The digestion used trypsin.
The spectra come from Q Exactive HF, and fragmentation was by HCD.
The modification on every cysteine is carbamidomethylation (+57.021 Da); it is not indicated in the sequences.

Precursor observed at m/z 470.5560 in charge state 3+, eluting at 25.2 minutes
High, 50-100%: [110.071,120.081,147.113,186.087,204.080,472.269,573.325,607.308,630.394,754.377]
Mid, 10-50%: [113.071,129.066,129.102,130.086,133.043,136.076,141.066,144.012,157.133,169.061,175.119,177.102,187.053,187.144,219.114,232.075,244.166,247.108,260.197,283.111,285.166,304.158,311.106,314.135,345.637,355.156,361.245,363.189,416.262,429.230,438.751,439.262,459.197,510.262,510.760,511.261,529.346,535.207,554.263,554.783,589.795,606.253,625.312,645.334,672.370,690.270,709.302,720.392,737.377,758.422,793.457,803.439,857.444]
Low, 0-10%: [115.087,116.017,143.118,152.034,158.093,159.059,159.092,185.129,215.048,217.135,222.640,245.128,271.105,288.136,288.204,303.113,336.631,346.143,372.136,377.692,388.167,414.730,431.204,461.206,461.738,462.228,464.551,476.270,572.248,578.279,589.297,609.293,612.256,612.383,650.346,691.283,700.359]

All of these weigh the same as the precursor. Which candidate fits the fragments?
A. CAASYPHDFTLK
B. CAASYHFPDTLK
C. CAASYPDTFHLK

CAASYHFPDTLK, choice B.

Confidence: very strong
Peak assignments: {"110.071": "Imm-H", "120.081": "Imm-F", "129.102": "y1-18", "130.086": "y1-17", "133.043": "a1", "136.076": "Imm-Y", "147.113": "y1", "204.080": "a2", "232.075": "b2", "260.197": "y2", "303.113": "b3", "314.135": "int PDT", "336.631": "b6-18^2", "345.637": "b6^2", "361.245": "y3", "372.136": "b4-18", "429.230": "y7^2", "459.197": "int ASYH", "461.206": "int FPDT", "464.551": "parent-18^3", "476.270": "y4", "510.760": "y8^2", "511.261": "y8^2 iso1", "573.325": "y5", "589.795": "y10^2", "625.312": "y11^2", "690.270": "b6", "720.392": "y6", "857.444": "y7"}